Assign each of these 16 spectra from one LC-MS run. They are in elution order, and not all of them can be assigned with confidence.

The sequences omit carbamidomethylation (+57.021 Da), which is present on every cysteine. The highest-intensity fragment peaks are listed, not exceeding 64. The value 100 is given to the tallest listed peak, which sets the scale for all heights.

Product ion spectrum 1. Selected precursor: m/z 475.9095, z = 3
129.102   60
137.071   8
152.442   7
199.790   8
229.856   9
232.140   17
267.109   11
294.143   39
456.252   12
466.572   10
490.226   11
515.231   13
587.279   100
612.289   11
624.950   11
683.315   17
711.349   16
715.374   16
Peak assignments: y2 +GR 232.140, y4 +EE 490.226, y5 +P 587.279, y5^2 294.143, y6 +K 715.374, y8^2 +PV 456.252, b4 515.231, b6 +PV 711.349
Call: M[Oxidation]KQE[Dehydrated]PVKPEEGR
Confidence in the match: 0.85
Close rivals: nothing close
Formula: C60H100N18O20S; Bonds covered: 5 of 11

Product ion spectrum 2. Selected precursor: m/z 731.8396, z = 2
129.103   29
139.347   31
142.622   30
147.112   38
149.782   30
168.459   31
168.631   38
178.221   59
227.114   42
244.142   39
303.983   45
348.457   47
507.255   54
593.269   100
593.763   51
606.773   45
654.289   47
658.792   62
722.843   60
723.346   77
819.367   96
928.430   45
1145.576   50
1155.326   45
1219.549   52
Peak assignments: y1 +K 147.112, y4 +TQM 507.255, y10 1219.549, b2 +SR 244.142, b7 819.367, b10^2 +HTQ 593.269, b11^2 +M 658.792, y1-H2O 129.103, b2-NH3 227.114, precursor-H2O^2 722.843, precursor-H2O^2 13C 723.346
Call: SRPDAYEHTQMK
Confidence in the match: 0.85
Close rivals: nothing close
Formula: C61H95N19O21S; Bonds covered: 5 of 11

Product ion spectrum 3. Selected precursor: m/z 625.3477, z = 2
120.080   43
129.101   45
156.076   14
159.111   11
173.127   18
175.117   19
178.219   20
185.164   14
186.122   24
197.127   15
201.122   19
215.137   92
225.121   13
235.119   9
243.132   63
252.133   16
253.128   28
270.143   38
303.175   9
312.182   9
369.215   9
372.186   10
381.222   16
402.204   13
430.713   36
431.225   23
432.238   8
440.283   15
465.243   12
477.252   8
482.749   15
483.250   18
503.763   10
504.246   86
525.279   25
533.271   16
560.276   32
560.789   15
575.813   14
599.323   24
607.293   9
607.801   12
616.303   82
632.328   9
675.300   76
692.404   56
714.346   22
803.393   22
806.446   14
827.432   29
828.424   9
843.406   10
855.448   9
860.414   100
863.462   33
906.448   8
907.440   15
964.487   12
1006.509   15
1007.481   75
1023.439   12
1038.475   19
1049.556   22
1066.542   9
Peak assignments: y1 +H 156.076, y2 +P 253.128, y3 +K 381.222, y6 +PTI 692.404, y7 +N 806.446, y8 +G 863.462, y8^2 432.238, y11^2 +TSV 575.813, b2 +VT 201.122, y2-H2O 235.119, b3-H2O 270.143, b4-H2O 369.215, a2 173.127
Call: VTSVGNPTIKPH
Confidence in the match: 0.99
Close rivals: nothing close
Formula: C55H92N16O17; Bonds covered: 8 of 11

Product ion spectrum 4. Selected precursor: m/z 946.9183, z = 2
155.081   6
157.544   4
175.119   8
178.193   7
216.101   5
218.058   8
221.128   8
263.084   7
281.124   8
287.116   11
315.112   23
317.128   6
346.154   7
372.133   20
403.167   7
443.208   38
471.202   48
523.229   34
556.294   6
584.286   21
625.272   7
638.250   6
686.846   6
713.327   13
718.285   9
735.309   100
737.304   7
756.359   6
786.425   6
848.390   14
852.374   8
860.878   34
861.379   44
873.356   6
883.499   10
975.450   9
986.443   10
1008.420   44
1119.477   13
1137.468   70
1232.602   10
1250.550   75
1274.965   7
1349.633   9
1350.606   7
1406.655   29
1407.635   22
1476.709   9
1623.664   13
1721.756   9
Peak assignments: y1 +R 175.119, y4 +CTS 523.229, y5 +D 638.250, y6 +P 735.309, y7 +I 848.390, y8 +C 1008.420, y9 +E 1137.468, y10 +I 1250.550, y11 +V 1349.633, y12 +G 1406.655, y14 +GC 1623.664, y15^2 +P 860.878, b8 756.359, y6-NH3 718.285, y9-H2O 1119.477, y15-NH3^2 852.374, b2-H2O 155.081, b7-H2O 625.272, internal GC 218.058, internal PGC 315.112, internal CGV 317.128, internal PGCG 372.133, internal IEC 403.167, internal PGCGV 471.202, internal PGCGVI 584.286, y15^2 13C 861.379
Call: TAPGCGVIECIPDCTSR
Confidence in the match: 0.99
Close rivals: nothing close
Formula: C75H125N23O28S3; Bonds covered: 12 of 16

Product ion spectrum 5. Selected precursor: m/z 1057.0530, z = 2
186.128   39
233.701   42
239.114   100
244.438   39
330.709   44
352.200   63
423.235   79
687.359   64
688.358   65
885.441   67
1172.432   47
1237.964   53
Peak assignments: y7 687.359, b2 +TH 239.114, b3 +L 352.200, b4 +A 423.235, b8 885.441, y7 13C 688.358
Call: THLAYALDLGSSPVPSSTAPK as its M+1 isotope
Confidence in the match: 0.90
Close rivals: nothing close
Formula: C94H150N24O31; Bonds covered: 5 of 20

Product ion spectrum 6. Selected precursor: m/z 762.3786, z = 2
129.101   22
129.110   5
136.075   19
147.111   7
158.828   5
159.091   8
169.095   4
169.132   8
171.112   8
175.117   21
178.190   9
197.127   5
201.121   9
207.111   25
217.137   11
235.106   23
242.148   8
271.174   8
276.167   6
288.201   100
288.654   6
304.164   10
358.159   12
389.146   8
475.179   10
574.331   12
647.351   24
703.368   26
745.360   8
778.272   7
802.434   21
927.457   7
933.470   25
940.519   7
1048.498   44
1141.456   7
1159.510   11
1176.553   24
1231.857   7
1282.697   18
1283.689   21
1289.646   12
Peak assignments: y1 +R 175.117, y2 +T 276.167, y5 +QGI 574.331, y6 +E 703.368, y7 +V 802.434, y8 +M 933.470, y9 +D 1048.498, y10 +Q 1176.553, y11 +L 1289.646, b2 +AY 235.106, y10-NH3 1159.510, a2 207.111, internal GI 171.112, internal LQ 242.148, internal DMVE 475.179, immonium Y 136.075
Call: AYLQDMVEQGITR
Confidence in the match: 0.99
Close rivals: nothing close
Formula: C65H106N18O22S; Bonds covered: 9 of 12

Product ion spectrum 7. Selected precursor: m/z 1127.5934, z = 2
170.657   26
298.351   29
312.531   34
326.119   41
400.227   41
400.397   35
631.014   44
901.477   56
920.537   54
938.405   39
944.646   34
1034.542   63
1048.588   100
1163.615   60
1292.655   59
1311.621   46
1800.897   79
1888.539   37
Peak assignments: y3 +QPR 400.227, y9 920.537, y11 +GA 1048.588, y12 +N[Deamidated] 1163.615, y13 +E 1292.655, y21^2 1034.542
Call: VSPGLPSPNLEN[Deamidated]GAPAVGPVQPR
Confidence in the match: 0.90
Close rivals: nothing close
Formula: C99H160N28O32; Bonds covered: 6 of 22

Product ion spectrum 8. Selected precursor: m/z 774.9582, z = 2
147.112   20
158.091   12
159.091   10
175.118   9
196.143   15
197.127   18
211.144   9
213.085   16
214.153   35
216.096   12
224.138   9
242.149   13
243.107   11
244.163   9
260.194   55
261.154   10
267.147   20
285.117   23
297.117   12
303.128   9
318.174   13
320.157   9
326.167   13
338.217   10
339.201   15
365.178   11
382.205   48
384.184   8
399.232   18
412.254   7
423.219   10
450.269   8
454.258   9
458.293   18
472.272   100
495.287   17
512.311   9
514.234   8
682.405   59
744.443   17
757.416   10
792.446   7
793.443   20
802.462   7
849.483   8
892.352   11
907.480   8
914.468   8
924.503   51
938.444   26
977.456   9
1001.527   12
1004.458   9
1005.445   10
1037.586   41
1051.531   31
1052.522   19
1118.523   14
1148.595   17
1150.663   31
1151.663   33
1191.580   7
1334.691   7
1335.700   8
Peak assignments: y1 +K 147.112, y2 +L 260.194, y4 +PD 472.272, y6 +PL 682.405, y8 +NQ 924.503, y9 +I 1037.586, y10 +L 1150.663, b2 +QL 242.149, b3 +R[Deamidated] 399.232, b4 +L 512.311, y4-H2O 454.258, y7-H2O 792.446, y7-NH3 793.443, y8-NH3 907.480, b2-H2O 224.138, b3-NH3 382.205, b4-NH3 495.287, b7-H2O 849.483, a2 214.153, internal PD 213.085, internal NQ 243.107, internal LPD 326.167, internal QPL 339.201, internal PLPD 423.219, y10 13C 1151.663
Call: QLR[Deamidated]LINQPLPDLK
Confidence in the match: 0.99
Close rivals: nothing close
Formula: C70H121N19O20; Bonds covered: 8 of 12

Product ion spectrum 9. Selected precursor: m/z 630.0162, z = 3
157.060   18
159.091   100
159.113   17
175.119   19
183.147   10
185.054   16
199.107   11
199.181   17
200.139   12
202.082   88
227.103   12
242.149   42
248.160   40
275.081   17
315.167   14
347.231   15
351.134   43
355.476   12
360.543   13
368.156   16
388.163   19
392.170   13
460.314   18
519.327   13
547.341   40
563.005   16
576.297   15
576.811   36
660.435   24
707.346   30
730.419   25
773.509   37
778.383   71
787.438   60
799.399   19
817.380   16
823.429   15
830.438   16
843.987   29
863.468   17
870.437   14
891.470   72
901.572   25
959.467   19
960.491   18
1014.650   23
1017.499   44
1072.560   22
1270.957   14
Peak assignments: y2 +TK 248.160, y3 +V 347.231, y4 +L 460.314, y5 +S 547.341, y6 +L 660.435, y7 +L 773.509, y8 +Q 901.572, y9 +L 1014.650, y13^2 730.419, y14^2 +N 787.438, y15^2 +L 843.987, b2 +SN 202.082, b3 +L 315.167, b2-NH3 185.054
Call: SNLNDSDKLQLLSLVTK
Confidence in the match: 0.99
Close rivals: nothing close
Formula: C81H142N22O29; Bonds covered: 11 of 16

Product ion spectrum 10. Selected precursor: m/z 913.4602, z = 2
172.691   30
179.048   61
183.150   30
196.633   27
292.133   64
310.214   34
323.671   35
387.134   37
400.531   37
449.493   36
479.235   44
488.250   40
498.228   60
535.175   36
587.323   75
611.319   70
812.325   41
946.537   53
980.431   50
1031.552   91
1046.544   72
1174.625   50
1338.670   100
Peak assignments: y1 +C 179.048, y2 +L 292.133, y4 +PV 488.250, b4 498.228, b5 +L 611.319, b9 1046.544, b11 +YE 1338.670, internal PVL 310.214
Call: ERPDLPPIQYEPVLC
Confidence in the match: 0.90
Close rivals: nothing close
Formula: C82H128N20O25S; Bonds covered: 6 of 14

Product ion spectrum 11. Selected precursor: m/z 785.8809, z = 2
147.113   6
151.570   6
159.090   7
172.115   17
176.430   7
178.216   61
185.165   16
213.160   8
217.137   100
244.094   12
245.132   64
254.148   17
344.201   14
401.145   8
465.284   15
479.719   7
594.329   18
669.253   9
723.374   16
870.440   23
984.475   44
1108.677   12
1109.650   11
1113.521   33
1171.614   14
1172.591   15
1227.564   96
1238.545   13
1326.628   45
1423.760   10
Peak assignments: y3 +YLR[Methyl] 465.284, y4 +E 594.329, y5 +E 723.374, y6 +F 870.440, y7 +N 984.475, y8 +E 1113.521, y9 +N 1227.564, y10 +V 1326.628, b2 +ML 245.132, b3 +V 344.201, a2 217.137, internal LV-CO 185.165, internal LV 213.160, internal NE 244.094
Call: MLVNENFEEYLR[Methyl]
Confidence in the match: 0.75
Close rivals: MLVNENFEE[Methyl]YLR 0.10
Positional isomers that this scan does not fully resolve.

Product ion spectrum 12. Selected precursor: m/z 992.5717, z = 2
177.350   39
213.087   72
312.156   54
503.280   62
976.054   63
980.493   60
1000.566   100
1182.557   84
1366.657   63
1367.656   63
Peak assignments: y5 503.280, y10 1000.566
Call: VIVDATTGLIPLTSVPTSAK as its M+1 isotope
Confidence in the match: 0.60
Close rivals: nothing close

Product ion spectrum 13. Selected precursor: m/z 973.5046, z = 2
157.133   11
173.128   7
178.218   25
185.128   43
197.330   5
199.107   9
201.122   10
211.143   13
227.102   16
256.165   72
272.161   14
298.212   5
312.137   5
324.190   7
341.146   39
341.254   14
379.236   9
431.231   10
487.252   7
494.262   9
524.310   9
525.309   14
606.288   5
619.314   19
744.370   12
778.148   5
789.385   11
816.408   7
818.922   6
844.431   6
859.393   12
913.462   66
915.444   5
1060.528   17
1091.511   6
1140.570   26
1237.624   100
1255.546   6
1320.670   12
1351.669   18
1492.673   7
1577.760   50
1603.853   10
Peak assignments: no ion series assigned
Call: not identified

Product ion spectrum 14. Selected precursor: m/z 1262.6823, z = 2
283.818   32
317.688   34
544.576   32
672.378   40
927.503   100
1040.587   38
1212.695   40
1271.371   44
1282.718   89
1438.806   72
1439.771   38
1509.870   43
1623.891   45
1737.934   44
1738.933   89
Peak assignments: no ion series assigned
Call: no peptide assigned

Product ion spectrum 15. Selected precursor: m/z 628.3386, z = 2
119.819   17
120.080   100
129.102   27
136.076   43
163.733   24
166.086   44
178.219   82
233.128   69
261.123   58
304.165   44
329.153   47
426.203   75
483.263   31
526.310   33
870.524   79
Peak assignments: y1 +F 166.086, y2 +Y 329.153, y3 +P 426.203, b3 +GVF 304.165, a2 129.102, internal PY-CO 233.128, internal PY 261.123, immonium F 120.080, immonium Y 136.076
Call: GVFVQSVLPYF
Confidence in the match: 0.80
Close rivals: nothing close

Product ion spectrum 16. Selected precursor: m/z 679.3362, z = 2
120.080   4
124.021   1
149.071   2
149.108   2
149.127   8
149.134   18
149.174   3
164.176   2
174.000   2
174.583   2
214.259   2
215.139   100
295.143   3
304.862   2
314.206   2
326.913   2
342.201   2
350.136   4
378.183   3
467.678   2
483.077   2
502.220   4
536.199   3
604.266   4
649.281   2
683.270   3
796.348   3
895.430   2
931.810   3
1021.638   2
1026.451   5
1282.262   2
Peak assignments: y2 +PV 215.139, y3 +V 314.206, b5 502.220, b6 +F 649.281, b7 +F 796.348, b9-H2O 1026.451, internal FF 295.143, internal SDF 350.136, immonium F 120.080
Call: IGESDFFFTVPV
Confidence in the match: 0.90
Close rivals: nothing close
Formula: C66H92N12O19; Bonds covered: 5 of 11

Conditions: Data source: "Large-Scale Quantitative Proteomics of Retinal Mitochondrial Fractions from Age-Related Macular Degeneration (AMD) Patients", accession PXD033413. Taxon: Homo sapiens. Sample details: material: retinal pigment epithelium, organelle-enriched fraction; clinical group: no AMD (Minnesota Grading System stage 1). Proteins were subjected to digestion with trypsin. Acquisition was done on Orbitrap Fusion Lumos.